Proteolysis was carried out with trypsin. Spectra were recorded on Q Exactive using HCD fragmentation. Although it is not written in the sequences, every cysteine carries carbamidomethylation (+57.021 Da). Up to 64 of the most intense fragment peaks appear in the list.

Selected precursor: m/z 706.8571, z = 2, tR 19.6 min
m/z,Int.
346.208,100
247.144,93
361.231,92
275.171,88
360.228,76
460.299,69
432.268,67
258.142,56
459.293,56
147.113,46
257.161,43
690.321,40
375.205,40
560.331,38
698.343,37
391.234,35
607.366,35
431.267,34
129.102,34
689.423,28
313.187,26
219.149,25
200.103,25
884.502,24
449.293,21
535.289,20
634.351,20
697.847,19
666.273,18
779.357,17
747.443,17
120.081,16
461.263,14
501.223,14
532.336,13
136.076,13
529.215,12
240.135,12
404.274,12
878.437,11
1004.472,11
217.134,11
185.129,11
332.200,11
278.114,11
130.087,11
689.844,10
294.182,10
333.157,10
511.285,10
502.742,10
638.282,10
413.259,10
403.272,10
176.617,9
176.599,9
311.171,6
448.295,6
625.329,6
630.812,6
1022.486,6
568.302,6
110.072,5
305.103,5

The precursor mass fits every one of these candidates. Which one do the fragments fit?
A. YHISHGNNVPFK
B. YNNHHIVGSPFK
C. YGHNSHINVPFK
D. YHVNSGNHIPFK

B, YNNHHIVGSPFK. b and y ions with a match: 5 for A, 16 for B, 5 for C and 5 for D.

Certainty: confident
Fragment assignments:
147.11: y1
294.18: y2
391.23: y3
535.29: y5
634.35: y6
747.44: y7
884.50: y8
511.29: y9^2
568.30: y10^2
625.33: y11^2
278.11: b2
529.22: b4
666.27: b5
779.36: b6
878.44: b7
1022.49: b9
129.10: y1-18
130.09: y1-17
1004.47: b9-18
502.74: b9-18^2
501.22: a4
638.28: a5
697.85: parent-18^2
698.34: parent-17^2
110.07: immonium H
120.08: immonium F
136.08: immonium Y